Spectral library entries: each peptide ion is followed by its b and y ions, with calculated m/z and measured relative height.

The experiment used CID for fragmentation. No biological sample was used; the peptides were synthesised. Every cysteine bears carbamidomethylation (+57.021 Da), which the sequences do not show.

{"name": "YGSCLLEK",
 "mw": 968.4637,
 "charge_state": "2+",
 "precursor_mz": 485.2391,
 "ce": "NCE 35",
 "ms2": [[147.113, 70, "y1"], [221.092, 410, "b2"], [276.155, 150, "y2"], [308.124, 110, "b3"], [375.197, 80, "y6²⁺"], [389.239, 160, "y3"], [403.707, 20, "y7²⁺"], [468.155, 330, "b4"], [502.324, 100, "y4"], [581.239, 60, "b5"], [662.354, 290, "y5"], [694.323, 120, "b6"], [749.386, 999, "y6"], [806.408, 819, "y7"], [823.365, 190, "b7"]]}

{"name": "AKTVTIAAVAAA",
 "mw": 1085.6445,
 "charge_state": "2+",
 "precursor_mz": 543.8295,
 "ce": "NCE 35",
 "ms2": [[161.092, 78, "y2"], [200.139, 31, "b2"], [232.129, 234, "y3"], [301.187, 31, "b3"], [331.198, 140, "y4"], [343.216, 31, "b7²⁺"], [378.734, 125, "b8²⁺"], [400.255, 156, "b4"], [402.235, 219, "y5"], [428.269, 172, "b9²⁺"], [463.787, 531, "b10²⁺"], [473.272, 500, "y6"], [499.306, 796, "b11²⁺"], [501.303, 234, "b5"], [508.311, 234, "y11²⁺"], [586.356, 109, "y7"], [614.387, 765, "b6"], [685.424, 421, "b7"], [687.404, 172, "y8"], [756.461, 375, "b8"], [786.472, 125, "y9"], [855.530, 999, "b9"], [887.520, 31, "y10"], [926.567, 702, "b10"], [997.604, 31, "b11"]]}

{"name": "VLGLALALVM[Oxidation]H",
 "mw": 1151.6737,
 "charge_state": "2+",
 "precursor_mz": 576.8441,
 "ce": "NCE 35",
 "ms2": [[213.160, 150, "b2"], [270.181, 200, "b3"], [293.655, 20, "y5²⁺"], [303.112, 140, "y2"], [383.265, 250, "b4"], [402.181, 579, "y3"], [442.257, 10, "y8²⁺"], [454.302, 480, "b5"], [470.768, 130, "y9²⁺"], [515.265, 739, "y4"], [527.310, 290, "y10²⁺"], [567.386, 959, "b6"], [586.302, 699, "y5"], [638.424, 509, "b7"], [699.386, 969, "y6"], [751.508, 529, "b8"], [770.423, 999, "y7"], [850.576, 170, "b9"], [883.507, 70, "y8"], [940.528, 739, "y9"], [997.611, 70, "b10"]]}

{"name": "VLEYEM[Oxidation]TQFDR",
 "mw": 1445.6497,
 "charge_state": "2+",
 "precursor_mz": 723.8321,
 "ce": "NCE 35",
 "ms2": [[213.160, 110, "b2"], [290.146, 170, "y2"], [342.202, 230, "b3"], [407.182, 20, "y6²⁺"], [437.214, 559, "y3"], [471.703, 40, "y7²⁺"], [505.266, 120, "b4"], [553.235, 120, "y8²⁺"], [565.273, 310, "y4"], [617.756, 539, "y9²⁺"], [634.308, 170, "b5"], [666.321, 519, "y5"], [674.298, 310, "y10²⁺"], [781.344, 180, "b6"], [813.356, 509, "y6"], [882.391, 100, "b7"], [942.399, 659, "y7"], [1010.450, 230, "b8"], [1105.462, 999, "y8"], [1157.518, 130, "b9"], [1234.505, 629, "y9"], [1272.545, 110, "b10"], [1347.589, 10, "y10"]]}

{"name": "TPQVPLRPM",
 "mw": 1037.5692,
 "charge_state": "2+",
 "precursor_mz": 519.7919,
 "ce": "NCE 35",
 "ms2": [[199.108, 20, "b2"], [247.111, 50, "y2"], [307.178, 120, "y5²⁺"], [327.166, 60, "b3"], [396.740, 20, "b7²⁺"], [403.212, 30, "y3"], [420.742, 40, "y7²⁺"], [426.235, 330, "b4"], [445.266, 70, "b8²⁺"], [469.268, 210, "y8²⁺"], [613.349, 999, "y5"], [712.417, 130, "y6"], [792.473, 40, "b7"], [840.476, 80, "y7"], [889.525, 50, "b8"]]}

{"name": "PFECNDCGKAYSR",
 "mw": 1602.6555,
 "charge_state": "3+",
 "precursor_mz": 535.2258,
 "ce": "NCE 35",
 "ms2": [[175.119, 10, "y1"], [245.128, 120, "b2"], [248.629, 10, "y4²⁺"], [262.151, 30, "y2"], [341.188, 20, "y6²⁺"], [374.171, 60, "b3"], [421.203, 320, "y7²⁺"], [425.214, 80, "y3"], [478.716, 40, "y8²⁺"], [496.251, 200, "y4"], [590.232, 10, "b10²⁺"], [615.753, 300, "y10²⁺"], [624.346, 30, "y5"], [648.245, 20, "b5"], [671.763, 380, "b11²⁺"], [680.274, 999, "y11²⁺"], [681.368, 200, "y6"], [753.809, 699, "y12²⁺"], [763.272, 150, "b6"], [841.398, 50, "y7"], [923.302, 30, "b7"]]}

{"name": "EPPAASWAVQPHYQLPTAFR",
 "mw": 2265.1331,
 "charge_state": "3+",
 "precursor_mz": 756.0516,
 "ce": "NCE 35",
 "ms2": [[553.262, 10, "b6"], [566.799, 40, "y9²⁺"], [591.325, 40, "y5"], [615.325, 519, "y10²⁺"], [679.354, 380, "y11²⁺"], [704.409, 50, "y6"], [728.888, 290, "y12²⁺"], [739.341, 10, "b7"], [764.407, 270, "y13²⁺"], [832.468, 10, "y7"], [857.447, 420, "y14²⁺"], [900.963, 999, "y15²⁺"], [909.446, 20, "b9"], [936.481, 190, "y16²⁺"], [937.465, 60, "b17²⁺"], [972.000, 40, "y17²⁺"], [995.531, 20, "y8"], [1020.526, 250, "y18²⁺"], [1229.643, 20, "y10"]]}

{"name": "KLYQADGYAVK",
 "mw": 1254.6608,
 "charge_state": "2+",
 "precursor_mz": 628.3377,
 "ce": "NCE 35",
 "ms2": [[242.186, 80, "b2"], [246.181, 100, "y2"], [317.218, 90, "y3"], [388.701, 40, "b7²⁺"], [405.250, 90, "b3"], [426.217, 10, "y8²⁺"], [470.232, 30, "b8²⁺"], [480.282, 40, "y4"], [505.751, 50, "b9²⁺"], [507.748, 30, "y9²⁺"], [533.308, 50, "b4"], [537.303, 569, "y5"], [555.285, 30, "b10²⁺"], [564.290, 60, "y10²⁺"], [604.345, 90, "b5"], [652.330, 160, "y6"], [719.372, 480, "b6"], [723.367, 360, "y7"], [776.394, 40, "b7"], [851.426, 270, "y8"], [939.457, 190, "b8"], [1010.494, 699, "b9"], [1014.489, 999, "y9"], [1109.563, 779, "b10"], [1127.573, 689, "y10"]]}

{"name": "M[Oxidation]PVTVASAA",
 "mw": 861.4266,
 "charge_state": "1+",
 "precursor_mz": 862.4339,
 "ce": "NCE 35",
 "ms2": [[344.164, 104, "b3"], [445.212, 104, "b4"], [519.277, 119, "y6"], [544.280, 283, "b5"], [615.317, 581, "b6"], [618.346, 30, "y7"], [702.349, 358, "b7"], [773.386, 999, "b8"]]}

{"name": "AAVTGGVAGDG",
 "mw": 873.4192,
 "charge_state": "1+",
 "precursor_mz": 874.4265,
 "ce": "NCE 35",
 "ms2": [[319.125, 20, "y4"], [343.198, 10, "b4"], [400.219, 30, "b5"], [418.193, 20, "y5"], [457.241, 150, "b6"], [475.215, 50, "y6"], [532.236, 150, "y7"], [556.309, 490, "b7"], [627.346, 529, "b8"], [633.284, 330, "y8"], [684.367, 270, "b9"], [732.352, 140, "y9"], [799.394, 999, "b10"]]}

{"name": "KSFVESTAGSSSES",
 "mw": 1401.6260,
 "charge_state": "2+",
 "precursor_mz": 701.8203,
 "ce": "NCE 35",
 "ms2": [[216.134, 10, "b2"], [235.092, 40, "y2"], [322.124, 50, "y3"], [363.203, 30, "b3"], [390.200, 10, "b7²⁺"], [409.157, 100, "y4"], [425.719, 20, "b8²⁺"], [454.230, 10, "b9²⁺"], [462.271, 170, "b4"], [496.189, 50, "y5"], [497.746, 20, "b10²⁺"], [541.262, 50, "b11²⁺"], [553.210, 260, "y6"], [584.778, 120, "b12²⁺"], [591.314, 380, "b5"], [624.247, 190, "y7"], [649.299, 999, "b13²⁺"], [678.346, 170, "b6"], [725.295, 70, "y8"], [779.393, 200, "b7"], [812.327, 220, "y9"], [850.430, 440, "b8"], [907.452, 160, "b9"], [941.369, 220, "y10"], [994.484, 320, "b10"], [1040.438, 50, "y11"], [1081.516, 310, "b11"], [1168.548, 230, "b12"], [1187.506, 30, "y12"], [1274.538, 20, "y13"], [1297.591, 10, "b13"]]}